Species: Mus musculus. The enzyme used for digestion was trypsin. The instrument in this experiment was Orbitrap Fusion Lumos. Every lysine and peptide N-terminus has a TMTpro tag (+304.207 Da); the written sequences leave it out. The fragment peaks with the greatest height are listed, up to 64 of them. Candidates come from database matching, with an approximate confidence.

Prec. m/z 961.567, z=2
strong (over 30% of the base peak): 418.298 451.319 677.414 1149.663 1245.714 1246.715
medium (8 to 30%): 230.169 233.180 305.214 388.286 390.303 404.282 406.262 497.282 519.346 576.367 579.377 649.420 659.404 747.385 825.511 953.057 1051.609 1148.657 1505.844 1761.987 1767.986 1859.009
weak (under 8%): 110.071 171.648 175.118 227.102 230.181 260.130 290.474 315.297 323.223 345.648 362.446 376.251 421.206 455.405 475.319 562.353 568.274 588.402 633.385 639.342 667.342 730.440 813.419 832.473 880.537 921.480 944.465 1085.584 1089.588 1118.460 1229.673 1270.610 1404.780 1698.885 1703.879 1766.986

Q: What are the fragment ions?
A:
451.319	y_1
579.377	y_2
825.511	y_4
1051.609	y_6
1148.657	y_7
1245.714	y_8
418.298	b_1
519.346	b_2
576.367	b_3
677.414	b_4
562.353	y_2-NH3
659.404	b_4-H2O
390.303	a_1
649.420	a_4
953.057	precursor-NH3(2+)
421.206	int. PPPE
568.274	int. PPPEF
667.342	int. PPPEFV
305.214	intact tag

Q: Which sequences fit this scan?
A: ITGTPPPEFVQK
ID confidence: secure